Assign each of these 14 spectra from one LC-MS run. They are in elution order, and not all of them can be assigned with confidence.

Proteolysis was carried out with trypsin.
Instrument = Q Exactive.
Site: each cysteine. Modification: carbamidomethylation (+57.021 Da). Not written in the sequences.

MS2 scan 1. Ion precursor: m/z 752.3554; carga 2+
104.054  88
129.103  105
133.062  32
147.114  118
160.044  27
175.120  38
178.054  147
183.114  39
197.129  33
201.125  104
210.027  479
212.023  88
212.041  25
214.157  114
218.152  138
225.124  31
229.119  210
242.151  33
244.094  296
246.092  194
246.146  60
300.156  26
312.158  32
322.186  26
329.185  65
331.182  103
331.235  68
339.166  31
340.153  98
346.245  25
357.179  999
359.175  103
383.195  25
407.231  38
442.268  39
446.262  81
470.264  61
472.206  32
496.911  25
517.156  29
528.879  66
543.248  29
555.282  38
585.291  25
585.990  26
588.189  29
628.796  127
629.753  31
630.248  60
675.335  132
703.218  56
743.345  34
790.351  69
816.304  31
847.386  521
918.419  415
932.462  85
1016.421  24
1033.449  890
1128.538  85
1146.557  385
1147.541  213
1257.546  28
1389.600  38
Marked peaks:
y1 147.114
y2 218.152
y3 331.235
y4 446.262
y6 675.335
y8 847.386
y9 918.419
y10 1033.449
b2 229.119
b3 357.179
b4 470.264
b5 585.291
y1-H2O 129.103
y10-NH3 1016.421
y12-H2O 2+ 628.796
b3-H2O 339.166
b3-NH3 340.153
a2 201.125
a3 329.185
a4 442.268
p-NH3 2+ 743.345
int QI-CO 214.157
int QI 242.151
int DQ 244.094
int IDA 300.156
int DQID 472.206
Shortlist:
- IDQIDAGDNDDIAK as its M+1 isotope (0.99)

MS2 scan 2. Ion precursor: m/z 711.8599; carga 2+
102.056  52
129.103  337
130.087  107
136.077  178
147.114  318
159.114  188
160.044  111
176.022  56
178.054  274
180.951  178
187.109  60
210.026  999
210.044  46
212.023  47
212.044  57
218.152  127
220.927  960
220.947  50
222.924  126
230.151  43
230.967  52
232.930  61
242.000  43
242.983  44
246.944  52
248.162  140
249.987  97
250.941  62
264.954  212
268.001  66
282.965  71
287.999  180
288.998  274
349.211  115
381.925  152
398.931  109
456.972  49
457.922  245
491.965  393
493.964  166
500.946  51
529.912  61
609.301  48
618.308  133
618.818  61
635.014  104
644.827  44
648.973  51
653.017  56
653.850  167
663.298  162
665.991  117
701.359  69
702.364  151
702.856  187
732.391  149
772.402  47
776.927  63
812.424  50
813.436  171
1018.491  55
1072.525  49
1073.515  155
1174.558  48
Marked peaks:
y1 147.114
y2 218.152
y6 701.359
y7 772.402
y11 2+ 618.308
b2 187.109
b10 1018.491
y1-H2O 129.103
y1-NH3 130.087
y11-H2O 2+ 609.301
a2 159.114
p-H2O 2+ 702.364
p-NH3 2+ 702.856
immonium E 102.056
immonium Y 136.077
Shortlist:
- SVYGDKAPEAWAK as its M+1 isotope (0.85)

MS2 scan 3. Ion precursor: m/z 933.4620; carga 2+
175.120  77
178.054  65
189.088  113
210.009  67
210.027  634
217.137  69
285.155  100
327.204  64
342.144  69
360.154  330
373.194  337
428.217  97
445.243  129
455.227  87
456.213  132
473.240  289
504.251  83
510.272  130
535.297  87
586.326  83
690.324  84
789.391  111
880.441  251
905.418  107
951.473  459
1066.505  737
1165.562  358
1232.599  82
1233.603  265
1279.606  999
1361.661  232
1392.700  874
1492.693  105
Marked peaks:
y1 175.120
y4 510.272
y8 880.441
y9 951.473
y10 1066.505
y11 1165.562
y12 1279.606
y13 1392.700
b2 189.088
b4 360.154
b5 473.240
b6 586.326
b4-H2O 342.144
b5-H2O 455.227
b5-NH3 456.213
a5 445.243
int INV 327.204
Shortlist:
- STGNIINVDAGNAQSFTR as its M+1 isotope (0.99)

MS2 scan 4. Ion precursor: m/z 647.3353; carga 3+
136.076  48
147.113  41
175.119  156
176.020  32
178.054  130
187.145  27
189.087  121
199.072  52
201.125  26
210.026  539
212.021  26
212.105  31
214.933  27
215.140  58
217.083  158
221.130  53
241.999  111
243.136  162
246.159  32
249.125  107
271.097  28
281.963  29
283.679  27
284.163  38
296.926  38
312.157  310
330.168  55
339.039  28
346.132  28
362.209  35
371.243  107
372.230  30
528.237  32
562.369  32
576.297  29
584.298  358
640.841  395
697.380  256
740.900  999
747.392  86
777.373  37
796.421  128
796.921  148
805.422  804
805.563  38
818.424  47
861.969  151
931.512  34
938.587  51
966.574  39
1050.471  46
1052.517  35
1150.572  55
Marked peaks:
y1 175.119
y3 371.243
y10 2+ 584.298
y11 2+ 640.841
y12 2+ 697.380
y13 2+ 740.900
y14 2+ 805.422
y15 2+ 861.969
b2 217.083
b3 330.168
y10-NH3 1150.572
y14-H2O 2+ 796.421
b2-H2O 199.072
b3-H2O 312.157
b5-H2O 528.237
a2 189.087
int TI-CO 187.145
int SI 201.125
int TI 215.140
int IE 243.136
y14-H2O 2+ M+1 796.921
Shortlist:
- DTIESIIPANDRNEPVR as its M+1 isotope (0.99)

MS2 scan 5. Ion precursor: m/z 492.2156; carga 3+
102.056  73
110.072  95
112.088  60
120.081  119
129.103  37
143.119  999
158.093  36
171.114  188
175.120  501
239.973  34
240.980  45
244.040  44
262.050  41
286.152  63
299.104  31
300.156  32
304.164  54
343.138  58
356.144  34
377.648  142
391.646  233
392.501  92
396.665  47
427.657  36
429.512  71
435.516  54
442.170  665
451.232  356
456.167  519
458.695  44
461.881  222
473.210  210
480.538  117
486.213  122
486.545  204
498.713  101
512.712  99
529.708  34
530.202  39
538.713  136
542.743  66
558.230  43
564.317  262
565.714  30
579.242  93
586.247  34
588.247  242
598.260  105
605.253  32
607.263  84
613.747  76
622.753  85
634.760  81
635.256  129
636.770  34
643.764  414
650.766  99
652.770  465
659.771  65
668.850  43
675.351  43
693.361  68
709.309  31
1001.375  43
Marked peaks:
y1 175.120
y2 304.164
y3 451.232
y4 564.317
y7 2+ 458.695
y8 2+ 538.713
y9 2+ 588.247
y9 3+ 392.501
y10 2+ 652.770
y10 3+ 435.516
y11 2+ 709.309
y11 3+ 473.210
b2 171.114
b3 300.156
y1-NH3 158.093
y2-H2O 286.152
y8-H2O 2+ 529.708
y8-NH3 2+ 530.202
y9-H2O 2+ 579.242
y10-H2O 2+ 643.764
a2 143.119
p-H2O 3+ 486.213
p-NH3 3+ 486.545
immonium E 102.056
immonium R-NH3 112.088
immonium F 120.081
Shortlist:
- GLEVCANEIFER with a calcium ion in place of two protons (+37.947 Da) (unlocalised) (0.90)

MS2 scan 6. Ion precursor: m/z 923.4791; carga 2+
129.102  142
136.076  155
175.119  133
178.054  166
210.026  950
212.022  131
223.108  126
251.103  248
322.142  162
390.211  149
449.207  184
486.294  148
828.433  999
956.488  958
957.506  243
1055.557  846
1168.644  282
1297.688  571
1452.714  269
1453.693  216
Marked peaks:
y1 175.119
y3 390.211
y8 828.433
y9 956.488
y10 1055.557
y11 1168.644
y12 1297.688
b4 449.207
immonium Y 136.076
Shortlist:
- YGLDVEIVQGGPQVNTR as its M+1 isotope (0.99)

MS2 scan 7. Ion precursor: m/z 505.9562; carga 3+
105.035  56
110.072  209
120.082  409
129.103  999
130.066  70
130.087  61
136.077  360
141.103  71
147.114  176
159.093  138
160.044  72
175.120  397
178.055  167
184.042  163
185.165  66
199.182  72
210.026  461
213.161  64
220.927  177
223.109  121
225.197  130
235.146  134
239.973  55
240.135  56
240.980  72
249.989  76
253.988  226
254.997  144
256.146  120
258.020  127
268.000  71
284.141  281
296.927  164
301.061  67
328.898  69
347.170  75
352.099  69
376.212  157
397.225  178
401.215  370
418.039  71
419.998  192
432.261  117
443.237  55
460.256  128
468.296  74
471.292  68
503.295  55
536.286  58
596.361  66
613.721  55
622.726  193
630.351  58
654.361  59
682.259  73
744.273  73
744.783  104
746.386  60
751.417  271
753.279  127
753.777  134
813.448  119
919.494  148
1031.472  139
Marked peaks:
y1 147.114
y4 468.296
y6 654.361
y7 751.417
y7 2+ 376.212
y9 2+ 460.256
b5 596.361
y1-H2O 129.103
y1-NH3 130.087
immonium H 110.072
immonium W 159.093
Shortlist:
- AKPWLPAPADHLAK as its M+1 isotope (0.85)

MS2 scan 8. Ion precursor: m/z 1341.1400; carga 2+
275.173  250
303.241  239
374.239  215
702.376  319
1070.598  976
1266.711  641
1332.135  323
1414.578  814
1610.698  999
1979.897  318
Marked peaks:
y2 275.173
y3 374.239
y6 702.376
y10 1070.598
y12 1266.711
b11 1414.578
b13 1610.698
p-NH3 2+ 1332.135
Shortlist:
- AQYTMQFDHYEPVPTAVAQEVQK as its M+1 isotope (0.60)

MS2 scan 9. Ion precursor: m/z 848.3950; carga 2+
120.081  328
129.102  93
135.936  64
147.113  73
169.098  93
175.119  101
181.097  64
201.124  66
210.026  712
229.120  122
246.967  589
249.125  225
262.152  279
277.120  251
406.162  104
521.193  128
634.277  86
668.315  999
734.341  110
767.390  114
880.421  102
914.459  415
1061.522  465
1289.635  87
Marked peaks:
y1 175.119
y2 262.152
y6 668.315
y7 767.390
y8 914.459
y9 1061.522
y11 1289.635
b2 277.120
b3 406.162
b4 521.193
b5 634.277
a2 249.125
int DL-CO 201.124
int DL 229.120
immonium F 120.081
Shortlist:
- FEEDLFFVPHGDSR as its M+1 isotope (0.99)

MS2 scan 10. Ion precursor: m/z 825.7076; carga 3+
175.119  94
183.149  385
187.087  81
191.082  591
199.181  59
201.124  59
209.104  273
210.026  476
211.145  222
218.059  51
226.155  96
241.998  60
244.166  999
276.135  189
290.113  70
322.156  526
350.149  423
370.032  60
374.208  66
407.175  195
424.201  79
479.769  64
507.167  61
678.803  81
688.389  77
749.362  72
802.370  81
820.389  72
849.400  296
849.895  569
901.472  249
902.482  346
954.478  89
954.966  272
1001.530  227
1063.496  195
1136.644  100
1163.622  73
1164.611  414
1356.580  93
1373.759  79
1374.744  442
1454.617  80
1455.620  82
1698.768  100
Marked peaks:
y2 244.166
y12 1356.580
y12 2+ 678.803
y15 2+ 849.400
y17 2+ 954.478
b2 350.149
b3 407.175
y2-H2O 226.155
a2 322.156
y15 2+ M+1 849.895
Shortlist:
- YWGCPIPMIHCDDCGVVAVPK as its M+1 isotope (0.70)

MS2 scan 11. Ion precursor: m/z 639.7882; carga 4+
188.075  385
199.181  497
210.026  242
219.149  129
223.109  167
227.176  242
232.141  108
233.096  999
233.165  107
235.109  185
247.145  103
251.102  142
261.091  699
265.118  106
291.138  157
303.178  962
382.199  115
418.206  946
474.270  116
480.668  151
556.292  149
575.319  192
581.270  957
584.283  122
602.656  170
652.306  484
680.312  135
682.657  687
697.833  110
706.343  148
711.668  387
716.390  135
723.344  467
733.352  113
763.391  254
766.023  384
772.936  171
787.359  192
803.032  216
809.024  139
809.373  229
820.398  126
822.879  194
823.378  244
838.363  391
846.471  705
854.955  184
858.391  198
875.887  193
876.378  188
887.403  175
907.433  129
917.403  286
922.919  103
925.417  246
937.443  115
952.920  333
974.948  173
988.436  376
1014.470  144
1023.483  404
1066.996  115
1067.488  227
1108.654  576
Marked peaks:
y2 232.141
y3 303.178
y4 418.206
y5 581.270
y5 2+ 291.138
y6 652.306
y7 723.344
y9 937.443
y15 2+ 875.887
y16 2+ 925.417
y17 2+ 974.948
y18 2+ 1023.483
y18 3+ 682.657
y19 2+ 1066.996
y19 3+ 711.668
y20 3+ 766.023
b2 261.091
b15 2+ 917.403
b16 2+ 952.920
b17 2+ 988.436
y18-H2O 2+ 1014.470
a2 233.096
int VF-CO 219.149
int YS-CO 223.109
int AY 235.109
int VF 247.145
int YS 251.102
y19 2+ M+1 1067.488
Shortlist:
- MEYSPVVFEKLEEVDAAYDAGR, carrying a calcium ion in place of two protons (+37.947 Da) at an undetermined site (0.90)

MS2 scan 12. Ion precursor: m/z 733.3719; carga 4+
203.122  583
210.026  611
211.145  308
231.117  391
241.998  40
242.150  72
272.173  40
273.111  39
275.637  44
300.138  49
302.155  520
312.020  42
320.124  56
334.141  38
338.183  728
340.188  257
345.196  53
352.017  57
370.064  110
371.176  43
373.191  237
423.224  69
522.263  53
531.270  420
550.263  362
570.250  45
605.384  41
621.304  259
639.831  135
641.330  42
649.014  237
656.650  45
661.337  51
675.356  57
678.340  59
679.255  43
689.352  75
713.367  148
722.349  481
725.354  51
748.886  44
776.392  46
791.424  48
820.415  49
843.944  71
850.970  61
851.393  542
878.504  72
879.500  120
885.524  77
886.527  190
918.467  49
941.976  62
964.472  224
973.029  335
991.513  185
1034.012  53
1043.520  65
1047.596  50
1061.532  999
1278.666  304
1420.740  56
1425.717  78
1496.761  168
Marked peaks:
y2 338.183
y4 550.263
y4 2+ 275.637
y5 621.304
y6 722.349
y7 851.393
y8 964.472
y9 1061.532
y9 2+ 531.270
b2 231.117
b3 302.155
b4 373.191
y9-H2O 1043.520
y9-H2O 2+ 522.263
b8-H2O 725.354
a2 203.122
a4 345.196
int PL 211.145
int VAA 242.150
int APM 300.138
int GEF 334.141
int PLE 340.188
int AAPM 371.176
Shortlist:
- MVAAPMAAGLHLISTGEFAPLETAPDYR as its M+1 isotope (0.90)

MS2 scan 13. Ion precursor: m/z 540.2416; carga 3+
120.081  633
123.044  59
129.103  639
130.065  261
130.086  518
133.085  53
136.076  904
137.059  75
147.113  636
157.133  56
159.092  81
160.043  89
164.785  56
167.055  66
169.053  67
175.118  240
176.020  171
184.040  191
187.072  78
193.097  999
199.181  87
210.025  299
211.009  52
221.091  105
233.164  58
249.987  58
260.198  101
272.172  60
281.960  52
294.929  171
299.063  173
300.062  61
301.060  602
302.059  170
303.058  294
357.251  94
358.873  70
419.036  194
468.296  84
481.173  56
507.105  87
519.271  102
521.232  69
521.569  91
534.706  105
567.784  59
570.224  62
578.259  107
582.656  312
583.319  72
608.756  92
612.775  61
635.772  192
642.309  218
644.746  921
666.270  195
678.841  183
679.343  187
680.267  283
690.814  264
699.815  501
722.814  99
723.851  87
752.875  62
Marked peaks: nothing assigned
Shortlist: unidentified

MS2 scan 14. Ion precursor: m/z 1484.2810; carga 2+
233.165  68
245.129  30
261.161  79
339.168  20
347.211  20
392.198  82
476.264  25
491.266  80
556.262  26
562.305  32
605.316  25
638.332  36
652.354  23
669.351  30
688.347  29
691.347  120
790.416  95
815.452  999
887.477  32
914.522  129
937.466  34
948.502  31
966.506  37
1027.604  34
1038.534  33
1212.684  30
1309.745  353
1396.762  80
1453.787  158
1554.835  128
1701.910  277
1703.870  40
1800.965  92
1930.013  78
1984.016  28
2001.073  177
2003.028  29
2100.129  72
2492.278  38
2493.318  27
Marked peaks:
y4 476.264
y5 605.316
y7 815.452
y8 914.522
y9 1027.604
y11 1212.684
y12 1309.745
y13 1396.762
y14 1453.787
y15 1554.835
y16 1701.910
y17 1800.965
y18 1930.013
y19 2001.073
y20 2100.129
b2 261.161
b8 966.506
y19-NH3 1984.016
b8-H2O 948.502
a2 233.165
int PF 245.129
int PFF 392.198
int PFFV 491.266
int PLEDT 556.262
int PFFVA 562.305
int PLEDTI 669.351
int PFFVAE 691.347
Shortlist:
- FLSQPFFVAEVFTGSPGQLVPLEDTIK as its M+1 isotope (0.99)